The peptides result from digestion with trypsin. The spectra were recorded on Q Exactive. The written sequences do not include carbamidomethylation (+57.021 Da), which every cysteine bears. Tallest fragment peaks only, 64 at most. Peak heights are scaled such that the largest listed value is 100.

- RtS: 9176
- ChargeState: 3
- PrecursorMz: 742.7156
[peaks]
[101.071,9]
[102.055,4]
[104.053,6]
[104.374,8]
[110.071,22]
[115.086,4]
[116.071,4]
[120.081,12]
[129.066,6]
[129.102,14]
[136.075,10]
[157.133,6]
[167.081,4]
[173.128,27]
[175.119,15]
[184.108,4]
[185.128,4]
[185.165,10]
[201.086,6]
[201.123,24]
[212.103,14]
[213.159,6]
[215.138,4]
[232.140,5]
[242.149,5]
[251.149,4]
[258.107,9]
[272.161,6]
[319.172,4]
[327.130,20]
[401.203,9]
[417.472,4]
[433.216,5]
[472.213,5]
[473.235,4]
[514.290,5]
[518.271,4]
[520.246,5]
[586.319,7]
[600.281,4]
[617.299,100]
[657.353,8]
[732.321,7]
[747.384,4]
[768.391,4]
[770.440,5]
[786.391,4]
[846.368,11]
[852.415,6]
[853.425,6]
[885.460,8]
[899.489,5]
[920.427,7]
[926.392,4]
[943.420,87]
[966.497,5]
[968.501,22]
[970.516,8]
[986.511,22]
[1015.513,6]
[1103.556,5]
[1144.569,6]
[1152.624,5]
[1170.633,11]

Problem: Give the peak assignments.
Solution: 101.071 -> int GA-CO, 102.055 -> imm(E), 129.066 -> int GA, 157.133 -> int LA-CO, 173.128 -> a2, 175.119 -> y1, 184.108 -> int PN-CO, 185.128 -> int LA, 201.086 -> int AE, 201.123 -> b2, 212.103 -> int PN, 215.138 -> int TI, 232.140 -> y2, 272.161 -> b3, 319.172 -> y3, 327.130 -> int PND, 401.203 -> b4, 433.216 -> y4, 472.213 -> y9++, 514.290 -> b5, 520.246 -> y5, 617.299 -> y6, 732.321 -> y7, 846.368 -> y8, 885.460 -> b9, 926.392 -> y9-NH3, 943.420 -> y9, 968.501 -> b10-H2O, 986.511 -> b10, 1152.624 -> b12-H2O, 1170.633 -> b12

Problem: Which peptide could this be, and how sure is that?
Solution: SLAELKDGATIAIPNDPSNSGR
Conf.: high, 99%

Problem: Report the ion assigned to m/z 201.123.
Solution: Peak m/z 201.123 -> b2: the first 2 residues (SL), charge 1+.

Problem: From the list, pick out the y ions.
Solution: y1, y2, y3, y4, y5, y6, y7, y8 and y9.

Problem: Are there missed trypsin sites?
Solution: 1 altogether: after K6.

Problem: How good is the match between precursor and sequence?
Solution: m/z (calc) = 742.7169; error = -1.7 ppm.